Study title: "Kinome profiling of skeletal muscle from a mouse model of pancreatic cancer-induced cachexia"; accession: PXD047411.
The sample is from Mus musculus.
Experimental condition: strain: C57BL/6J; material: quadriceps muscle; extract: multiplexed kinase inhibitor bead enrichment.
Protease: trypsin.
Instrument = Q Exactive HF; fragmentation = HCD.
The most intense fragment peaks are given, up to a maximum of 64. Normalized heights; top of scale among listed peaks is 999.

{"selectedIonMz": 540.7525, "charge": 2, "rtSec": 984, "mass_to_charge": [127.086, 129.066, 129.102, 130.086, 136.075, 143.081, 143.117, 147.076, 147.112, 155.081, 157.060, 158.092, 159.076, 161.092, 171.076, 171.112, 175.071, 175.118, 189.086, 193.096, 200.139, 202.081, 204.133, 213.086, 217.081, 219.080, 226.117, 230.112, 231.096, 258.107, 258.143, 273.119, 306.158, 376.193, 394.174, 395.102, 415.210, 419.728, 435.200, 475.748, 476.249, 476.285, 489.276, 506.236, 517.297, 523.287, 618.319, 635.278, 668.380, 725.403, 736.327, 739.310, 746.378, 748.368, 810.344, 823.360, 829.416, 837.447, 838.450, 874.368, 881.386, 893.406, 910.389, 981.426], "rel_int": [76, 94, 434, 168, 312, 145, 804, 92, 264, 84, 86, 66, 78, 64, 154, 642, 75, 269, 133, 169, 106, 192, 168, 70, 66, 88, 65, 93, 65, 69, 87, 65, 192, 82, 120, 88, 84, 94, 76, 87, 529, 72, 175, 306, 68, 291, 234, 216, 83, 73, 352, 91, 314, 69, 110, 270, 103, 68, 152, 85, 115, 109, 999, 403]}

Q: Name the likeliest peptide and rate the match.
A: VASSTEAEMR, probability 0.99

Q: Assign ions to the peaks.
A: y1 = 175.118; y2 = 306.158; y3 = 435.200; y4 = 506.236; y5 = 635.278; y6 = 736.327; y7 = 823.360; y8 = 910.389; y9 = 981.426; b2 = 171.112; b3 = 258.143; y1-NH3 = 158.092; a2 = 143.117; int SS-CO = 147.076; int SS-H2O = 157.060; int AS = 159.076; int ST-CO = 161.092; int ST-H2O = 171.076; int SS = 175.071; int ST = 189.086; int TE-H2O = 213.086; int TE = 231.096

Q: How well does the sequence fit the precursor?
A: The calculated m/z comes out at 540.7531, for an error of -1.2 ppm.

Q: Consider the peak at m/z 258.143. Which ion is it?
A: The peak at m/z 258.143 is the ion b3, which here means the first 3 residues (VAS), charge 1+.

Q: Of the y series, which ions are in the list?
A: y1, y2, y3, y4, y5, y6, y7, y8 and y9.

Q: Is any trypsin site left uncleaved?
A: No, none.